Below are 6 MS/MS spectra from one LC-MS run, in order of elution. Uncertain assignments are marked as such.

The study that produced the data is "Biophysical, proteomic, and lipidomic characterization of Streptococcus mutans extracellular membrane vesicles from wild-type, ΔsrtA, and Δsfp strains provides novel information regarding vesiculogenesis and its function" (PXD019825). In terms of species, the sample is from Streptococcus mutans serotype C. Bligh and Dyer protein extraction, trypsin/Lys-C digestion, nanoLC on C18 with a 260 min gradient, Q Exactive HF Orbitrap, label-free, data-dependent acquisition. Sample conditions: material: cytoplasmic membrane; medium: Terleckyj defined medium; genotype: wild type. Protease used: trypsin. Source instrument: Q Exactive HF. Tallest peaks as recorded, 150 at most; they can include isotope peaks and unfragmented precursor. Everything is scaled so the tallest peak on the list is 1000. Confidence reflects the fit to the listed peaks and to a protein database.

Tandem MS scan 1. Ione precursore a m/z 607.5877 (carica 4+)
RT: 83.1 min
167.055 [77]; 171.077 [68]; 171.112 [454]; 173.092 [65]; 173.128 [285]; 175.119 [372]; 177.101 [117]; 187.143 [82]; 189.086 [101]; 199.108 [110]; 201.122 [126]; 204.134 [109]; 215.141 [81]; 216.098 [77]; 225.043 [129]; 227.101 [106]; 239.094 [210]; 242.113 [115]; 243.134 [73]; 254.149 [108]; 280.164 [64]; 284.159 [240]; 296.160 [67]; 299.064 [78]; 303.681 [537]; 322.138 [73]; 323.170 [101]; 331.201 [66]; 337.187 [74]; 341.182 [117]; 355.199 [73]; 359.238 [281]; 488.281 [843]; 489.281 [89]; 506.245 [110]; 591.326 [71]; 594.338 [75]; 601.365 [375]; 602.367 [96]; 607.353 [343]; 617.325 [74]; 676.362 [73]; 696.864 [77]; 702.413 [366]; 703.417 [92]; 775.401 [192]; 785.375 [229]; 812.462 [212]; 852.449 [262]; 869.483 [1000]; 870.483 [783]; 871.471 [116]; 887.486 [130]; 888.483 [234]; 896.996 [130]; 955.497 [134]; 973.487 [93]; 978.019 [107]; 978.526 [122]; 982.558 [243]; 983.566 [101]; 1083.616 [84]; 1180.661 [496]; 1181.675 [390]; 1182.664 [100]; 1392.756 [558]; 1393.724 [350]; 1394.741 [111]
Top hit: unidentified
Precursor neutral mass: 2426.322 Da

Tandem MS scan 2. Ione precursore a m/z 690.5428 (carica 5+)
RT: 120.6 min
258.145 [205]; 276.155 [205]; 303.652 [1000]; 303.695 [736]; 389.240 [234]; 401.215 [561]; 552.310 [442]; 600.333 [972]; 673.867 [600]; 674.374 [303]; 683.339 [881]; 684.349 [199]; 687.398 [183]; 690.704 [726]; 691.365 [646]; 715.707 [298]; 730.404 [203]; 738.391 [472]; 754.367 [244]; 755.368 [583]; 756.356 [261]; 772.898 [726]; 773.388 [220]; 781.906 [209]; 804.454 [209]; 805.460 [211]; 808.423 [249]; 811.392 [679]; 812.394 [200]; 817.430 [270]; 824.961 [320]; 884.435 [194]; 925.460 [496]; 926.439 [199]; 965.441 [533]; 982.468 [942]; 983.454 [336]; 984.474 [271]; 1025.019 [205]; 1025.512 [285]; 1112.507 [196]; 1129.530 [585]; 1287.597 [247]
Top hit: unidentified
Precursor neutral mass: 3447.678 Da

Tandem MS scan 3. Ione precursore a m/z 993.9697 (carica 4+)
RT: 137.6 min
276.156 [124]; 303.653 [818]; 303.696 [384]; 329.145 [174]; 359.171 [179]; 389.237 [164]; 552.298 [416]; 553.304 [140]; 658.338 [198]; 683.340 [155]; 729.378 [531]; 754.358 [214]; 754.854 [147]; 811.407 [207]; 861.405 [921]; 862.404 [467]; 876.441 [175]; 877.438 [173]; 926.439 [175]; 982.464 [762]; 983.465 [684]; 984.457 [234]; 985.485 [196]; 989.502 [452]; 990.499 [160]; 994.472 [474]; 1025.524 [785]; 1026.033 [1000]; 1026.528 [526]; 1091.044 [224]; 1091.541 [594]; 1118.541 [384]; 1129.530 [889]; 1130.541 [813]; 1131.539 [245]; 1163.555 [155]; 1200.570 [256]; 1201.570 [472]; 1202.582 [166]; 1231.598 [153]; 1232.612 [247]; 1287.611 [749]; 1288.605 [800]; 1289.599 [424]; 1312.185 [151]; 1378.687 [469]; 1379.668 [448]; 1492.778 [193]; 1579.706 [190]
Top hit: not identified
Precursor neutral mass: 3971.850 Da
Seems to contain ions of: KEDLTAAFESASQEALSAFGNGAMYLEK (3+), giving y2 (276.156), y3 (389.237), b6 (658.338), y5 (683.340), b7 (729.378), y7 (811.407), b8 (876.441), y9 (982.464), y10 (1129.530), b11 (1163.555), y11 (1200.570), y12 (1287.611)

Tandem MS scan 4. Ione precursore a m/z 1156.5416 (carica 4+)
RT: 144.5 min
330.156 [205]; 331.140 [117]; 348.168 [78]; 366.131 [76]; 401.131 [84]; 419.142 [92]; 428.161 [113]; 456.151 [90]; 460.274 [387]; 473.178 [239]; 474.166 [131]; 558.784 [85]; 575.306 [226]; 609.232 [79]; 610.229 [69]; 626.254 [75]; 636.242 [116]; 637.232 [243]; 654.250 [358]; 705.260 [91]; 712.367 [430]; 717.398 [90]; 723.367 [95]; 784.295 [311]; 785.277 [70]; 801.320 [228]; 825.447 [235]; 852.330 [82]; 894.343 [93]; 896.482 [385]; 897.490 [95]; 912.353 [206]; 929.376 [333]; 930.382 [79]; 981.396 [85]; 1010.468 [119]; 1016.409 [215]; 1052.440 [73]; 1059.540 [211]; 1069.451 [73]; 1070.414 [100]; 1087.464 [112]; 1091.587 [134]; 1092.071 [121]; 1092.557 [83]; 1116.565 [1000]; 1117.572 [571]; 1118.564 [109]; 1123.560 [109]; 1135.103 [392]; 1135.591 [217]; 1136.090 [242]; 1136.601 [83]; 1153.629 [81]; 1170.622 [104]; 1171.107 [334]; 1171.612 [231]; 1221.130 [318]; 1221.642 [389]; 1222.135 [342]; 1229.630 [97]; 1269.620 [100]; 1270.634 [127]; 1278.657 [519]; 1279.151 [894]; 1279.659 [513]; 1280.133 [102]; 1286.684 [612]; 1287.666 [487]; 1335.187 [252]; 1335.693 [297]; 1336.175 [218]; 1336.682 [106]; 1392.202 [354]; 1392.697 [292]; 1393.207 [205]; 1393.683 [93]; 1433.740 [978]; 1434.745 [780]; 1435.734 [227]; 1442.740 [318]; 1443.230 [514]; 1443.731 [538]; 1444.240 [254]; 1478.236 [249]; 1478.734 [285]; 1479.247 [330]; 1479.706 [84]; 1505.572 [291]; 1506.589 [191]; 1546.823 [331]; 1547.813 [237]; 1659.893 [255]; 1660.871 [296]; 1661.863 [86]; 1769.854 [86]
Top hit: not identified
Precursor neutral mass: 4622.137 Da

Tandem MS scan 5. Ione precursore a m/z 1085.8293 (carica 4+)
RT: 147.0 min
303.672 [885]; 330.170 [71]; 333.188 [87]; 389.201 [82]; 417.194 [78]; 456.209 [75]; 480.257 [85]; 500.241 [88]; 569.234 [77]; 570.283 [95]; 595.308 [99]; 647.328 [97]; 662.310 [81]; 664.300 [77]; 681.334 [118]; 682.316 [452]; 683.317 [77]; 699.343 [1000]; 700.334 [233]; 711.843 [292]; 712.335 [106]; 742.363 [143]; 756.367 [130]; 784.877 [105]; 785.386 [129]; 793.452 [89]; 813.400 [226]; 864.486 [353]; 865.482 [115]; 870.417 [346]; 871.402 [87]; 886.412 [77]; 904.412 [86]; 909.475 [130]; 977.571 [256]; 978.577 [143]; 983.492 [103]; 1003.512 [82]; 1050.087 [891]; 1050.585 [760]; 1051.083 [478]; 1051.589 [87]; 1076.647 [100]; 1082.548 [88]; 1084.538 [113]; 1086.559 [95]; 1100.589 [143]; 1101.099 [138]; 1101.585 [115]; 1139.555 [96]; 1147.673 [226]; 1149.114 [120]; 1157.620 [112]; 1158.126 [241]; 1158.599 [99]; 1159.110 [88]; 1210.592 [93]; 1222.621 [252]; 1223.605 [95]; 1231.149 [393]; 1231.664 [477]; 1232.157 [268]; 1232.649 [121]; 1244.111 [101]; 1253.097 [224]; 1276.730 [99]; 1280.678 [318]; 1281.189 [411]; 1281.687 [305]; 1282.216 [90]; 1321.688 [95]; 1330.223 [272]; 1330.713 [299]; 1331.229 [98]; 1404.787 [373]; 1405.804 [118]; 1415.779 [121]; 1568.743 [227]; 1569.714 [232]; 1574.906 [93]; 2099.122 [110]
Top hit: unassigned
Precursor neutral mass: 4339.288 Da

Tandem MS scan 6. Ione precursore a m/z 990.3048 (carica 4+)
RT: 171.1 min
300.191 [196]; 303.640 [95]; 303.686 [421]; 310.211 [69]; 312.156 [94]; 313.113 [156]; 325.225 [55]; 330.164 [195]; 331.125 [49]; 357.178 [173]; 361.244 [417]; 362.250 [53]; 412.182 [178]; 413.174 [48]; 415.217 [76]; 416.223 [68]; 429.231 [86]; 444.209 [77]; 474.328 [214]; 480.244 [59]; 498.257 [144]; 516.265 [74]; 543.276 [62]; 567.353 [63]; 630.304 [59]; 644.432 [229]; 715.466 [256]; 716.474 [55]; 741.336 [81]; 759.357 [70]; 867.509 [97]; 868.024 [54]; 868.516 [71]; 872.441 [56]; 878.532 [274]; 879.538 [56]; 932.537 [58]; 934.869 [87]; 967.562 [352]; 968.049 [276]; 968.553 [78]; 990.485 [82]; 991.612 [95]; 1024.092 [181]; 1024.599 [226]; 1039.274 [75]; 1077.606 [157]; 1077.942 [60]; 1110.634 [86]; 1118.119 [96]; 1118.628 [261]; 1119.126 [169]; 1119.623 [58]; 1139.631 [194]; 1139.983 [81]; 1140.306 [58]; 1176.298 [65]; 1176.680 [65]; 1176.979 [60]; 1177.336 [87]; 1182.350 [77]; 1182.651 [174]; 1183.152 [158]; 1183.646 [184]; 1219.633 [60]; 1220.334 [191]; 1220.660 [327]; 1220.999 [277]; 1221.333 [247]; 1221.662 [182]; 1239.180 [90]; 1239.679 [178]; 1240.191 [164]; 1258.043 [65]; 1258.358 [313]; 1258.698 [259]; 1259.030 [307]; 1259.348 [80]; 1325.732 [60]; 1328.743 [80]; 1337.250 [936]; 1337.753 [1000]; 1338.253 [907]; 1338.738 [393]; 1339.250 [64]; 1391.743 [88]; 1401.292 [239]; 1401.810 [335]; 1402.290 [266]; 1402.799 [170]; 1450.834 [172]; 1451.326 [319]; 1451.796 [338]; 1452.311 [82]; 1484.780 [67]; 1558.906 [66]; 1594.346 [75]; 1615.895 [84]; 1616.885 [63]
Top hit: unknown
Precursor neutral mass: 3957.190 Da